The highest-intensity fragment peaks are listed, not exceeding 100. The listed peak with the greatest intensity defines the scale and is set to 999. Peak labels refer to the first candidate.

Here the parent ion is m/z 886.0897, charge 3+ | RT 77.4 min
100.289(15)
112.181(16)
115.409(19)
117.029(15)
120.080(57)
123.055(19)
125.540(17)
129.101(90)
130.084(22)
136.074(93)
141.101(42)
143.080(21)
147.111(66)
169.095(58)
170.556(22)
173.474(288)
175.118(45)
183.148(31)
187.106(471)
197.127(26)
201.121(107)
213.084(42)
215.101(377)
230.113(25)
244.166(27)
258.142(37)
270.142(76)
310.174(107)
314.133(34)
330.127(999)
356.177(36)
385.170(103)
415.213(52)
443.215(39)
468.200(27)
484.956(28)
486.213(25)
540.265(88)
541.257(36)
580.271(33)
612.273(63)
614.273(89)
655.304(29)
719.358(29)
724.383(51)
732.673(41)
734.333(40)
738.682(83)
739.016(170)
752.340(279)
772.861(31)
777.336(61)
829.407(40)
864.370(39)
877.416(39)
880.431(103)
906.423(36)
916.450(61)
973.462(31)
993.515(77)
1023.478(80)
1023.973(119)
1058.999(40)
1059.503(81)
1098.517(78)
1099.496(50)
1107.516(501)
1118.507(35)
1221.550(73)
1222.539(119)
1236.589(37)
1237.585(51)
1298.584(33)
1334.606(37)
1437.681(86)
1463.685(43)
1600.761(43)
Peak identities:
- y1, 147.111
- y2, 310.174
- y6, 752.340
- y7, 880.431
- y8, 993.515
- y10, 1237.585
- y12, 1437.681
- y12^2+, 719.358
- y13, 1600.761
- y17^2+, 1023.478
- y19^2+, 1107.516
- b2, 215.101
- b3, 330.127
- b4, 443.215
- b5, 540.265
- b19^2+, 1058.999
- y1-H2O, 129.101
- y1-NH3, 130.084
- y6-H2O, 734.333
- y15-H2O^2+, 906.423
- y19-H2O^2+, 1098.517
- a2, 187.106
- a4, 415.213
- int. PA-CO, 141.101
- int. PA, 169.095
- int. SL, 201.121
- int. PD, 213.084
- int. TQ, 230.113
- int. PAT, 270.142
- int. PDT, 314.133
- int. PATD, 385.170
- int. PATDT, 486.213
- int. PATDTQ, 614.273
- Imm-Y, 136.074
- y17^2+ 13C, 1023.973
- b19^2+ 13C, 1059.503
Best match: DVDLPATDTQYSLEDLKPDTEYK
Match confidence: 0.99
Calculated monoisotopic mass: 2655.2439 Da | Mass error: +1.3 ppm | Intensity explained: 70% | Bonds covered: 14 of 22 | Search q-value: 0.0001 | Measured neutral mass: 2655.247 Da | Order taken from the database: D1-V2, T7-Q10, S12-L13, E14-D15, P18-D19, T20-E21

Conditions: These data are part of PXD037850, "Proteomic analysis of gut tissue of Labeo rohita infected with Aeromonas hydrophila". Sampled organism(s): Labeo rohita. Experimental condition: material: intestine tissue; treatment: vehicle (PBS injection); time: 48 hours post infection. Digest: trypsin. These are HCD spectra acquired on Orbitrap Fusion.